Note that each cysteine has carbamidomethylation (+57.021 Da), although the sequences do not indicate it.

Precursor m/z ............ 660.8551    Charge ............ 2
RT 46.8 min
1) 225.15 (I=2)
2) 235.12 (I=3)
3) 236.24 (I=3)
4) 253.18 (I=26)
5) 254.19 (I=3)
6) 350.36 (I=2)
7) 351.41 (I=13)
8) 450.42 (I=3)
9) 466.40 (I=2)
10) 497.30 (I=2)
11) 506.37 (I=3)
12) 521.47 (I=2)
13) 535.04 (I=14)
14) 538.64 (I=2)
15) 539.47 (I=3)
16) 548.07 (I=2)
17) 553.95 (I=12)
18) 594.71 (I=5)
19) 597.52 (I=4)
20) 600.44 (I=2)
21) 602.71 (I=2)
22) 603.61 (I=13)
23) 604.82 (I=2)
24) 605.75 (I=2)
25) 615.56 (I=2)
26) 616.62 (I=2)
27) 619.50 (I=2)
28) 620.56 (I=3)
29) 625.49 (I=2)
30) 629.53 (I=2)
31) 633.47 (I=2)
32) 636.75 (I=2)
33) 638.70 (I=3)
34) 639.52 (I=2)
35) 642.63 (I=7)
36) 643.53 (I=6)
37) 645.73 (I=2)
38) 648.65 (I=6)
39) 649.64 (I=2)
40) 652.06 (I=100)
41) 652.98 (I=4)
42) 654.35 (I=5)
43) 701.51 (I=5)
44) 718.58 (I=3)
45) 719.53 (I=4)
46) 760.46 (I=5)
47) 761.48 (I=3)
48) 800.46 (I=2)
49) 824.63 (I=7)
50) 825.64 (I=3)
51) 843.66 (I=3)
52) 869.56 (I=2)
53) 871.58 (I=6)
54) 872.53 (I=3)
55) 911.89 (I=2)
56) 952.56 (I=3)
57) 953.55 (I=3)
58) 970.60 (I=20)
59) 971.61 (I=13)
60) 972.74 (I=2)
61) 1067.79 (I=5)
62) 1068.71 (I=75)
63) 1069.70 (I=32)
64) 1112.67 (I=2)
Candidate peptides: {"DHPFGFVAVPTK[+6.0201]": 0.99}
Calculated monoisotopic mass: 1319.6970 Da; Explained intensity: 71%; Bond coverage: 9 of 11; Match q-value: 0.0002; From protein: SUMO-conjugating enzyme UBC9 (UBE2I, P63279); Residues: 19-30
Assignments: 351.41 [y3], 450.42 [y4], 521.47 [y5], 620.56 [y6], 824.63 [y8], 1068.71 [y10], 535.04 [y10^2], 603.61 [y11^2], 253.18 [b2], 350.36 [b3], 497.30 [b4], 701.51 [b6], 800.46 [b7], 871.58 [b8], 970.60 [b9], 1067.79 [b10], 235.12 [b2-H2O], 952.56 [b9-H2O], 652.06 [precursor-H2O^2], 825.64 [y8+i], 872.53 [b8+i], 1069.70 [y10+i]

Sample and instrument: Taxon: Homo sapiens. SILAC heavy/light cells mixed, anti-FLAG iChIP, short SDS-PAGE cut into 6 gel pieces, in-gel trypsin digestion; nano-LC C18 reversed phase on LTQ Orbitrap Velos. Sample details: strain: HCT116; material: cells; treatment: anti-FLAG immunoprecipitation (iChIP of p16INK4A locus). The digest was prepared with trypsin. Spectra were acquired by CID fragmentation; the instrument was LTQ Orbitrap Velos. Low-resolution MS/MS; allow 0.5 m/z on fragment masses.